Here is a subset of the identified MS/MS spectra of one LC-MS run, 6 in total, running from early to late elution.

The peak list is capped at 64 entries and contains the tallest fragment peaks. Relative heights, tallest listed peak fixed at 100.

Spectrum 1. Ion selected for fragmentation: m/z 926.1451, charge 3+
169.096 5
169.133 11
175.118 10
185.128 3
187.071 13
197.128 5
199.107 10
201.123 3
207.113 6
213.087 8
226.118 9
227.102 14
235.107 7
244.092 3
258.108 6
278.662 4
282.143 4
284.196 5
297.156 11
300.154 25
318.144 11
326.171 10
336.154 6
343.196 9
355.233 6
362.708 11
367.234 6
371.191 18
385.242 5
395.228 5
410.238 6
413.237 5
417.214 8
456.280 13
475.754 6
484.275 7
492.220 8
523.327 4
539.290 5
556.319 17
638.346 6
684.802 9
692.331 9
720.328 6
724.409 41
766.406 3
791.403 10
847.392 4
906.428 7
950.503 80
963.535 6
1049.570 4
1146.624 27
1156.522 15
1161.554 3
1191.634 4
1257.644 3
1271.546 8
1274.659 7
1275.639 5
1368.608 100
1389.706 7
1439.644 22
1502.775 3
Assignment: SFTVQSAGSPAQLIDQPVPEPAPGQVR, highly likely, 90%
PTMs: none
Chemical formula: C122H194N34O40
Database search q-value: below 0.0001
Labelled peaks:
| m/z | ion |
|---|---|
| 175.118 | y1 |
| 207.113 | a2 |
| 226.118 | int. APG |
| 235.107 | b2 |
| 278.662 | y5^2 |
| 297.156 | int. PAQ |
| 318.144 | b3-H2O |
| 326.171 | int. VPE |
| 336.154 | b3 |
| 355.233 | int. QLI |
| 362.708 | y7^2 |
| 410.238 | int. PAQL |
| 417.214 | b4-H2O |
| 475.754 | y9^2 |
| 523.327 | int. PAQLI |
| 539.290 | y5-NH3 |
| 556.319 | y5 |
| 638.346 | int. PAQLID |
| 724.409 | y7 |
| 847.392 | b9-H2O |
| 950.503 | y9 |
| 1049.570 | y10 |
| 1146.624 | y11 |
| 1161.554 | b12 |
| 1257.644 | y12-NH3 |
| 1389.706 | y13 |

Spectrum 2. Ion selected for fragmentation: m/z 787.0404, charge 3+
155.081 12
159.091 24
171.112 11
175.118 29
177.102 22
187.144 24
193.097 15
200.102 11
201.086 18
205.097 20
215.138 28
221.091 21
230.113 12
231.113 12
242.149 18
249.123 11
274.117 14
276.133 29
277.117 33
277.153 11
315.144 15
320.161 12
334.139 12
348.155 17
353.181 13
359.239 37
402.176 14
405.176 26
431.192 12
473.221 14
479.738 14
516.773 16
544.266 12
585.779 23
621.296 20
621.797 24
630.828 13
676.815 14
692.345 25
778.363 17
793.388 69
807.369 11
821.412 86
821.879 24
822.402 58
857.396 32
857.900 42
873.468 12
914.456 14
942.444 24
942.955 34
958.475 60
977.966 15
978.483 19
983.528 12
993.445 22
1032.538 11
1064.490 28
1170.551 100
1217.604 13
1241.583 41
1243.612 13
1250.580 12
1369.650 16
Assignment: AGFEAGLASWQAPDHPYSDLAR, almost certain, 99%
PTMs: none
Chemical formula: C106H151N29O33
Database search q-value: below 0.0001
Labelled peaks:
| m/z | ion |
|---|---|
| 159.091 | Imm-W |
| 171.112 | int. GL |
| 175.118 | y1 |
| 177.102 | int. GF-CO |
| 200.102 | int. QA |
| 201.086 | int. EA |
| 205.097 | int. GF |
| 242.149 | int. AGL |
| 249.123 | int. FE-CO |
| 274.117 | int. SW |
| 276.133 | b3 |
| 277.117 | int. FE |
| 315.144 | int. WQ |
| 334.139 | int. GFE |
| 348.155 | int. FEA |
| 359.239 | y3 |
| 402.176 | int. SWQ |
| 405.176 | b4 |
| 479.738 | y8^2 |
| 544.266 | y5-NH3 |
| 585.779 | y10^2 |
| 621.296 | y11^2 |
| 621.797 | y11^2 13C |
| 676.815 | y12-NH3^2 |
| 778.363 | y13^2 |
| 821.412 | y7 |
| 821.879 | y14^2 |
| 857.396 | y15^2 |
| 857.900 | y15^2 13C |
| 942.444 | y17^2 |
| 958.475 | y8 |
| 977.966 | y18^2 |
| 1170.551 | y10 |
| 1241.583 | y11 |
| 1369.650 | y12 |

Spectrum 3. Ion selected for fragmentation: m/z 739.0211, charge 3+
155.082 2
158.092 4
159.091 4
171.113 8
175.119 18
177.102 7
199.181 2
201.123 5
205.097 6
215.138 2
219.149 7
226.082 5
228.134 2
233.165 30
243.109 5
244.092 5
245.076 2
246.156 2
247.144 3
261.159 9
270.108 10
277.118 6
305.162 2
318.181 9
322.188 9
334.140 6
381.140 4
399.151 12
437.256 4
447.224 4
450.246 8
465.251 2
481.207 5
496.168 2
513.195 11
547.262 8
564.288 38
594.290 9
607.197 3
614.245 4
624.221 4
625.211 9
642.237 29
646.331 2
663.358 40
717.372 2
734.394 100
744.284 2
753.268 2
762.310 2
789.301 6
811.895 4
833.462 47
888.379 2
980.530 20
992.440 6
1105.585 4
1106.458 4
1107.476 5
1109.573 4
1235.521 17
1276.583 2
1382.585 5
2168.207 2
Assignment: FIGFEPGDENEFVAVNQFR, almost certain, 99%
PTMs: none
Chemical formula: C102H143N25O31
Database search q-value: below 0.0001
Labelled peaks:
| m/z | ion |
|---|---|
| 155.082 | int. PG |
| 158.092 | y1-NH3 |
| 171.113 | int. IG |
| 175.119 | y1 |
| 177.102 | int. GF-CO |
| 205.097 | int. GF |
| 219.149 | int. FV-CO |
| 226.082 | int. EN-H2O |
| 233.165 | a2 |
| 243.109 | int. NQ |
| 244.092 | int. EN |
| 245.076 | int. DE |
| 247.144 | int. FV |
| 261.159 | b2 |
| 270.108 | int. PGD |
| 277.118 | int. FE |
| 305.162 | y2-NH3 |
| 318.181 | b3 |
| 322.188 | y2 |
| 334.140 | int. GFE |
| 399.151 | int. EPGD |
| 437.256 | a4 |
| 447.224 | int. IGFE |
| 450.246 | y3 |
| 465.251 | b4 |
| 513.195 | int. PGDEN |
| 547.262 | y4-NH3 |
| 564.288 | y4 |
| 594.290 | b5 |
| 642.237 | int. PGDENE |
| 646.331 | y5-NH3 |
| 663.358 | y5 |
| 717.372 | y6-NH3 |
| 734.394 | y6 |
| 833.462 | y7 |
| 980.530 | y8 |
| 992.440 | b9 |
| 1109.573 | y9 |
| 1235.521 | b11 |
| 1382.585 | b12 |

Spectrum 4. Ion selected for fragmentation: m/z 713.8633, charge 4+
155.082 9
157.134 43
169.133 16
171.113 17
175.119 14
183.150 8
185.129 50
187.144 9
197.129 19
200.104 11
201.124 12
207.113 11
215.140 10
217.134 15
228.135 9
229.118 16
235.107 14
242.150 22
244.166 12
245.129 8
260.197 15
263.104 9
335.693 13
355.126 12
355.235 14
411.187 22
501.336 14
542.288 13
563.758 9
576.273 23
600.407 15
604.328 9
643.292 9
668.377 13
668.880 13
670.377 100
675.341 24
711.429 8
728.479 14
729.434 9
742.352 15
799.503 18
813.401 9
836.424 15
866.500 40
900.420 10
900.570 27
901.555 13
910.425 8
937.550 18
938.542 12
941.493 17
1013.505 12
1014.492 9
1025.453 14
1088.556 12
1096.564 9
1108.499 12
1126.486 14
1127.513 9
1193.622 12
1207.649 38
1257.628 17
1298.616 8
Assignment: IALDSFEVEGIGHNLPFLSAVM[+15.9949]DHPK, highly likely, 90%
PTMs: oxidation on M22
Chemical formula: C129H198N32O39S
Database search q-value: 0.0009
Labelled peaks:
| m/z | ion |
|---|---|
| 157.134 | a2 |
| 185.129 | b2 |
| 244.166 | y2 |
| 643.292 | y5 |
| 742.352 | y6 |
| 813.401 | y7 |
| 836.424 | y8-CH4SO |
| 900.420 | y8 |
| 1013.505 | y9 |
| 1096.564 | b21-H2O^2 |
| 1257.628 | y11 |
Probably co-isolated: VAALLSGDVDFIAPVPPTDLK (3+, m/z 713.40): b2 171.113, b3 242.150, y2 260.197, b4 355.235, y6 670.377, y8 866.500, b10 941.493, b11 1088.556

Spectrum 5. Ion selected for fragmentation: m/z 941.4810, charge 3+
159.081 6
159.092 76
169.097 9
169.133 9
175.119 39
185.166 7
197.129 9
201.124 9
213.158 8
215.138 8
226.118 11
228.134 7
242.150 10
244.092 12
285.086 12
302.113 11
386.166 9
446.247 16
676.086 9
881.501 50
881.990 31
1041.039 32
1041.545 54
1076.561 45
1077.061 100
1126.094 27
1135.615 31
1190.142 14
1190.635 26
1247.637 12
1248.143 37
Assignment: AAWDGAVAGFDAVLMPTAPILPPDRDR, highly likely, 90%
PTMs: none
Chemical formula: C127H196N34O37S
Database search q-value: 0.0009
Labelled peaks:
| m/z | ion |
|---|---|
| 159.092 | Imm-W |
| 169.097 | int. AP |
| 175.119 | y1 |
| 185.166 | int. VL-CO |
| 213.158 | int. VL |
| 228.134 | int. GAV |
| 242.150 | int. AVA |
| 244.092 | int. DGA |
| 302.113 | int. WD |
| 446.247 | y3 |
| 1041.039 | y19^2 |
| 1041.545 | y19^2 13C |
| 1076.561 | y20^2 |
| 1077.061 | y20^2 13C |
| 1126.094 | y21^2 |
| 1190.142 | y23^2 |
| 1190.635 | y23^2 13C |
| 1247.637 | y24^2 |

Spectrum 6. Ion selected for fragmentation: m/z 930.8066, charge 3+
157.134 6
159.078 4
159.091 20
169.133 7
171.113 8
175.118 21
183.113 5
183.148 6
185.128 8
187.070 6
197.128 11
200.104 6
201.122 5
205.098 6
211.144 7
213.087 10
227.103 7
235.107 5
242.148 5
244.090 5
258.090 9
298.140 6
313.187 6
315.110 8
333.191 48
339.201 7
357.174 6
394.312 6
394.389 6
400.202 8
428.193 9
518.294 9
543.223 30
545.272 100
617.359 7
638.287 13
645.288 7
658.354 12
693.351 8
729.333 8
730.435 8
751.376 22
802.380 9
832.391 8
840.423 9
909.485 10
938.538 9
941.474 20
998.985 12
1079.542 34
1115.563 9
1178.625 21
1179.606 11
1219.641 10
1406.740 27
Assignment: GSEVGAHILSGAVLDPC[+57.0215]GLDALIPDWK, highly likely, 90%
PTMs: carbamidomethylation on C17
Chemical formula: C124H196N32O39S
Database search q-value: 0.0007
Labelled peaks:
| m/z | ion |
|---|---|
| 157.134 | int. AL-CO |
| 159.078 | int. DA-CO |
| 159.091 | Imm-W |
| 171.113 | int. AV |
| 183.113 | int. LS-H2O |
| 183.148 | int. IP-CO |
| 185.128 | int. AL |
| 187.070 | int. DA |
| 201.122 | int. LS |
| 211.144 | int. IP |
| 213.087 | int. DP |
| 258.090 | int. PC[+57.0215] |
| 315.110 | int. PC[+57.0215]G |
| 333.191 | y2 |
| 357.174 | int. EVGA |
| 428.193 | int. PC[+57.0215]GL |
| 543.223 | int. PC[+57.0215]GLD |
| 545.272 | y4 |
| 638.287 | b7 |
| 658.354 | y5 |
| 751.376 | b8 |
| 1079.542 | b12 |
| 1178.625 | b13 |
| 1406.740 | b15 |

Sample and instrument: Species listed for the study: Alteromonas macleodii and Ruegeria pomeroyi DSS-3. Conditions of this sample: strain: DSS-3; material: cells; medium: acetate. The peptides result from digestion with trypsin. Mass spectrometer used: Orbitrap Fusion.